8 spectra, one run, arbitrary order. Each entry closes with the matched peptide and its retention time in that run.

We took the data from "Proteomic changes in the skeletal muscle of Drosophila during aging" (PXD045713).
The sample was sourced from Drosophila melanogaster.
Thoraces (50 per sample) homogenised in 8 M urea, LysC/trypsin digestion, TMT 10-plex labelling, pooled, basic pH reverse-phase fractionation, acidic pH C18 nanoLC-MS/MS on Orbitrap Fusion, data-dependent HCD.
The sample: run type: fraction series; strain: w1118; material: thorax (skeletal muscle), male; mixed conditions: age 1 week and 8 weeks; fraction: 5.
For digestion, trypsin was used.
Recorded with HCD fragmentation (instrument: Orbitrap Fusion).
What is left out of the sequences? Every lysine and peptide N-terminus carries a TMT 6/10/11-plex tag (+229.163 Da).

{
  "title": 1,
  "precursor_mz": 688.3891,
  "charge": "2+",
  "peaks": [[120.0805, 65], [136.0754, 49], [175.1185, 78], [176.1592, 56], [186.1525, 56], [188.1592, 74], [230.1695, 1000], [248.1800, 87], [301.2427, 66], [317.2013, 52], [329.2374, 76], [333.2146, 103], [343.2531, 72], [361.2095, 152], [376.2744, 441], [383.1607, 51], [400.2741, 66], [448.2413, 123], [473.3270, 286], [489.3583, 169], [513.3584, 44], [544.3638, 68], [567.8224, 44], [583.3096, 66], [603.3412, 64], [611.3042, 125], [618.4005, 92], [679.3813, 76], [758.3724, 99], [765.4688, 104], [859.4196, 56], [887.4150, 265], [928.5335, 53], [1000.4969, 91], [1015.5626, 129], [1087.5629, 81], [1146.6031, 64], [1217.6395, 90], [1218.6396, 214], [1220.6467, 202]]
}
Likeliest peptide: MSYFEIK, 99%
Fragment matches:
* 376.27 = y1
* 489.36 = y2
* 618.40 = y3
* 765.47 = y4
* 928.53 = y5
* 1015.56 = y6
* 361.21 = b1
* 448.24 = b2
* 611.30 = b3
* 758.37 = b4
* 887.42 = b5
* 1000.50 = b6
* 333.21 = a1
* 583.31 = a3
* 859.42 = a5
* 679.38 = p-H2O²⁺
* 120.08 = imm. F
* 136.08 = imm. Y
* 230.17 = cleaved tag
Elution time: 83.9 minutes

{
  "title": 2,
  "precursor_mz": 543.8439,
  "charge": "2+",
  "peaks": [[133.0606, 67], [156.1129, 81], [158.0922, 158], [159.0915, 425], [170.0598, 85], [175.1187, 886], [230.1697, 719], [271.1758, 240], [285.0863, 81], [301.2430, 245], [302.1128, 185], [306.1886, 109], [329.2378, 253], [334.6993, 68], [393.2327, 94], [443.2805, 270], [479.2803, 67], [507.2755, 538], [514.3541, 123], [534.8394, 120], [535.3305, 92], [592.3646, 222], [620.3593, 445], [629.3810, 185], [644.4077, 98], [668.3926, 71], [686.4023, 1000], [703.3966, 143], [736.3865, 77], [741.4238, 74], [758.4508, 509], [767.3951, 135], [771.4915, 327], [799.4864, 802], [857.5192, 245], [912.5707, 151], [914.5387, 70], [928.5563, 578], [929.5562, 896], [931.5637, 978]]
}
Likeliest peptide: VNVSGLLR, 99%
Fragment matches:
* 175.12 = y1
* 644.41 = y6
* 758.45 = y7
* 329.24 = b1
* 443.28 = b2
* 629.38 = b4
* 686.40 = b5
* 799.49 = b6
* 912.57 = b7
* 158.09 = y1-NH3
* 271.18 = y2-NH3
* 741.42 = y7-NH3
* 668.39 = b5-H2O
* 301.24 = a1
* 514.35 = a3
* 771.49 = a6
* 534.84 = p-H2O²⁺
* 535.33 = p-NH3²⁺
* 230.17 = cleaved tag
Elution time: 71.1 minutes

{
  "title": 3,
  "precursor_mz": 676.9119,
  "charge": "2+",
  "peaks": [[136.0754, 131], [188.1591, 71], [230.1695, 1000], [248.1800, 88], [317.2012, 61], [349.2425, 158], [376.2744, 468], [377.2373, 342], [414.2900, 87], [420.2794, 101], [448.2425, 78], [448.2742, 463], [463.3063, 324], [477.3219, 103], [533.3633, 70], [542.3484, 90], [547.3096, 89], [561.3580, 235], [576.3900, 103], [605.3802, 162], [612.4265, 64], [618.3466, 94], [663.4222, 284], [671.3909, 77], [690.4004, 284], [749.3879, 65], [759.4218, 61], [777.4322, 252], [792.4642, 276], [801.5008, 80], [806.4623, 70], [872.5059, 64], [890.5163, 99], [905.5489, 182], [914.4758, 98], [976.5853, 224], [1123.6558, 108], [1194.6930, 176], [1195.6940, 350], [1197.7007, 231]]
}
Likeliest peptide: FAIESISK, 99%
Fragment matches:
* 376.27 = y1
* 463.31 = y2
* 576.39 = y3
* 663.42 = y4
* 792.46 = y5
* 905.55 = y6
* 976.59 = y7
* 377.24 = b1
* 448.27 = b2
* 561.36 = b3
* 690.40 = b4
* 777.43 = b5
* 890.52 = b6
* 759.42 = b5-H2O
* 872.51 = b6-H2O
* 349.24 = a1
* 420.28 = a2
* 533.36 = a3
* 230.17 = cleaved tag
Likely also present: SMVAMLDK/2 at m/z 676.89, with b2 448.24, b3 547.31, b4 618.35, b5 749.39, y5 806.46
Elution time: 78.5 minutes

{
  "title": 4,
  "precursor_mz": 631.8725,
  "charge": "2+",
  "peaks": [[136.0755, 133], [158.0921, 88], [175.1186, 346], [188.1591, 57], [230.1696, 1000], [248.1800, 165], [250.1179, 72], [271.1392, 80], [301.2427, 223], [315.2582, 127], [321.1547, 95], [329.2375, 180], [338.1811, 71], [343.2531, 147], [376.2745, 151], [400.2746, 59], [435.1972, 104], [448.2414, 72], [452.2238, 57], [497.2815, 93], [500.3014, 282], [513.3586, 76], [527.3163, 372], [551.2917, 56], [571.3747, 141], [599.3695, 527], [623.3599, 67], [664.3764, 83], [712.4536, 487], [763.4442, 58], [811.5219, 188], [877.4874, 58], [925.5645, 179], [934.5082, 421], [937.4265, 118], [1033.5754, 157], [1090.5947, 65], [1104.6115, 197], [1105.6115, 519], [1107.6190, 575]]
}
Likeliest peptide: VGNVLVNYR, 99%
Fragment matches:
* 175.12 = y1
* 338.18 = y2
* 452.22 = y3
* 551.29 = y4
* 664.38 = y5
* 763.44 = y6
* 877.49 = y7
* 934.51 = y8
* 329.24 = b1
* 500.30 = b3
* 599.37 = b4
* 712.45 = b5
* 811.52 = b6
* 925.56 = b7
* 158.09 = y1-NH3
* 321.15 = y2-NH3
* 435.20 = y3-NH3
* 301.24 = a1
* 571.37 = a4
* 623.36 = p-NH3²⁺
* 271.14 = int GNV
* 136.08 = imm. Y
* 230.17 = cleaved tag
Elution time: 58.5 minutes

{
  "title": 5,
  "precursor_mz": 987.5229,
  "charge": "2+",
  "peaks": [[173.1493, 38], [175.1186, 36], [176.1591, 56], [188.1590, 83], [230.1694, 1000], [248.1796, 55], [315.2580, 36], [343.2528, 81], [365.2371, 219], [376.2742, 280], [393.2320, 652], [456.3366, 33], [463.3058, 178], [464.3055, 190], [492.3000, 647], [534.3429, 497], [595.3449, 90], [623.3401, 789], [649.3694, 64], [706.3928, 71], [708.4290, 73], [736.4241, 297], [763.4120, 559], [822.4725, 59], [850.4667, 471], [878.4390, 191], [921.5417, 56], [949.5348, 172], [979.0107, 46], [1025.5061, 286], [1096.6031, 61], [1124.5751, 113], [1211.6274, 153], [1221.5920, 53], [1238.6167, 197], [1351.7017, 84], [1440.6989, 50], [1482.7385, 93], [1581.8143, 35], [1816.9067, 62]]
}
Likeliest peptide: YVMINVFDGGDASK, 99%
Fragment matches:
* 376.27 = y1
* 463.31 = y2
* 534.34 = y3
* 649.37 = y4
* 706.39 = y5
* 763.41 = y6
* 878.44 = y7
* 1025.51 = y8
* 1124.58 = y9
* 1238.62 = y10
* 1351.70 = y11
* 1482.74 = y12
* 1581.81 = y13
* 393.23 = b1
* 492.30 = b2
* 623.34 = b3
* 736.42 = b4
* 850.47 = b5
* 949.53 = b6
* 1096.60 = b7
* 1211.63 = b8
* 1440.70 = b11
* 1221.59 = y10-NH3
* 365.24 = a1
* 464.31 = a2
* 595.34 = a3
* 708.43 = a4
* 822.47 = a5
* 921.54 = a6
* 979.01 = p-NH3²⁺
* 230.17 = cleaved tag
Elution time: 105.2 minutes

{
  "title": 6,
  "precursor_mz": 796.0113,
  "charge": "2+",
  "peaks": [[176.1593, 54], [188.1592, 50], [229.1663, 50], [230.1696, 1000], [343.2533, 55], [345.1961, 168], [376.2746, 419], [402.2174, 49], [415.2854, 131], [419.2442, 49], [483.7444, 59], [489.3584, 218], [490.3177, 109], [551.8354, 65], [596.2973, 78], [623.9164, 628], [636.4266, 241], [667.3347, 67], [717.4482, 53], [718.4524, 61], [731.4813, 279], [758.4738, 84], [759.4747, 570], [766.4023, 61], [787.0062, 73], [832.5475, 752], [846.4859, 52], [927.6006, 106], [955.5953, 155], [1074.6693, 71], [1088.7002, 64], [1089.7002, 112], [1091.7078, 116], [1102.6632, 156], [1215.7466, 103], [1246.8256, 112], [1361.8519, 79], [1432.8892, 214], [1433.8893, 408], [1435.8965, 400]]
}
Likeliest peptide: DGKPVFLK, 99%
Fragment matches:
* 376.27 = y1
* 489.36 = y2
* 636.43 = y3
* 832.55 = y5
* 1246.83 = y7
* 623.92 = y7²⁺
* 345.20 = b1
* 402.22 = b2
* 759.47 = b3
* 955.60 = b5
* 1102.66 = b6
* 551.84 = b6²⁺
* 1215.75 = b7
* 731.48 = a3
* 927.60 = a5
* 1074.67 = a6
* 787.01 = p-H2O²⁺
* 415.29 = int GK
* 230.17 = cleaved tag
Elution time: 61.2 minutes

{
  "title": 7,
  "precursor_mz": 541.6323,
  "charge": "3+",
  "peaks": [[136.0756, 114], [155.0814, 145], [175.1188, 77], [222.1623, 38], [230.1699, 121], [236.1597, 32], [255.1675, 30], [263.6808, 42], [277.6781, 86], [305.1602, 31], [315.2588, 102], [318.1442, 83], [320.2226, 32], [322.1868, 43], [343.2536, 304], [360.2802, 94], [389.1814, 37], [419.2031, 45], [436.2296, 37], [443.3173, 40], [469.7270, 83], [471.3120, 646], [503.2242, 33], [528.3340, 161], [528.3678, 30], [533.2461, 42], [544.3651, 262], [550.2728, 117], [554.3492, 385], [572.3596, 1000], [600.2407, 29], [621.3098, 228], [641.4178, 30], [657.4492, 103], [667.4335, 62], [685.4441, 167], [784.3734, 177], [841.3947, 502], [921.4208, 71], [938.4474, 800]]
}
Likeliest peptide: IQTIPGYANNFR, 99%
Fragment matches:
* 175.12 = y1
* 322.19 = y2
* 436.23 = y3
* 550.27 = y4
* 621.31 = y5
* 784.37 = y6
* 841.39 = y7
* 938.45 = y8
* 469.73 = y8²⁺
* 343.25 = b1
* 471.31 = b2
* 572.36 = b3
* 685.44 = b4
* 305.16 = y2-NH3
* 419.20 = y3-NH3
* 533.25 = y4-NH3
* 921.42 = y8-NH3
* 554.35 = b3-H2O
* 667.43 = b4-H2O
* 315.26 = a1
* 443.32 = a2
* 544.37 = a3
* 657.45 = a4
* 155.08 = int PG
* 318.14 = int PGY
* 389.18 = int PGYA
* 503.22 = int PGYAN
* 136.08 = imm. Y
* 230.17 = cleaved tag
Elution time: 70.3 minutes

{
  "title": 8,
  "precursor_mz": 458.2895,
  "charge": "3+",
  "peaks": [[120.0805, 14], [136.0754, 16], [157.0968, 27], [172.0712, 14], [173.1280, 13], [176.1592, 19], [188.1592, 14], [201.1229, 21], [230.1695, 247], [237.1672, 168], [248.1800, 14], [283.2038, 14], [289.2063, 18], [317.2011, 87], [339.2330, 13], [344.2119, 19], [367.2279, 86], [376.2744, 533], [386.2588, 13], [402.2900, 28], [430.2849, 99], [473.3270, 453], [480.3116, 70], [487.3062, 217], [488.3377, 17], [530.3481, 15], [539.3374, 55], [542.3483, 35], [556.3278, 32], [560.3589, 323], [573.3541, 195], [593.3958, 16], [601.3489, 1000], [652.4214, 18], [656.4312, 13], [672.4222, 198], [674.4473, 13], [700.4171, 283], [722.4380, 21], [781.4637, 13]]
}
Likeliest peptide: SLGNVISPK, 99%
Fragment matches:
* 376.27 = y1
* 473.33 = y2
* 237.17 = y2²⁺
* 560.36 = y3
* 317.20 = b1
* 430.28 = b2
* 487.31 = b3
* 601.35 = b4
* 700.42 = b5
* 542.35 = y3-H2O
* 289.21 = a1
* 402.29 = a2
* 573.35 = a4
* 672.42 = a5
* 172.07 = int GN
* 173.13 = int IS-CO
* 201.12 = int IS
* 230.17 = cleaved tag
Elution time: 61.0 minutes